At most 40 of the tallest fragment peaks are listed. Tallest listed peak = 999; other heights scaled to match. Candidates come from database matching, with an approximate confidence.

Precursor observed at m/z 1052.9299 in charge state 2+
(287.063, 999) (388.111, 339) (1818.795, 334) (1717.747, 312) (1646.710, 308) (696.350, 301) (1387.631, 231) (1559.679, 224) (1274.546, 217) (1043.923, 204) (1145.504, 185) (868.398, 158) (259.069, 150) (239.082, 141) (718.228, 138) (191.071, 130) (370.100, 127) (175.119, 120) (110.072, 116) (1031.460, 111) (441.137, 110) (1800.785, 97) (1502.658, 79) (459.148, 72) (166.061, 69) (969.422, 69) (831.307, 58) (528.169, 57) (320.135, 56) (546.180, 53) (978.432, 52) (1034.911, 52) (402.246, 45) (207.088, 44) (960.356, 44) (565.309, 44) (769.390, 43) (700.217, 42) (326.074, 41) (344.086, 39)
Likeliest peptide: C[Methylthio]HTASGDIENYGDMYQVR 0.99
Elemental formula: C86H129N25O31S3 | Matched intensity: 90% | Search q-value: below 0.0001 | Stretches of unproven order: G12-D13, Q16-V17
Annotation: b2 (287.063) | b3 (388.111) | y16 (1818.795) | y15 (1717.747) | y14 (1646.710) | y5 (696.350) | y11 (1387.631) | y13 (1559.679) | y10 (1274.546) | prec-H2O++ (1043.923) | y9 (1145.504) | y7 (868.398) | a2 (259.069) | b7 (718.228) | b3-H2O (370.100) | y1 (175.119) | imm(H) (110.072) | y8 (1031.460) | b4-H2O (441.137) | y16-H2O (1800.785) | y12 (1502.658) | b4 (459.148) | y17-H2O++ (969.422) | b8 (831.307) | b5-H2O (528.169) | b5 (546.180) | y17++ (978.432) | y3 (402.246) | b9 (960.356) | y4 (565.309) | b7-H2O (700.217)

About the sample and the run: The sample material stems from Gallus gallus. Sample conditions: strain: specific-pathogen-free White Leghorn; material: spleen; time: 4 days post-infection. Proteolysis was carried out with trypsin. Recorded on Q Exactive.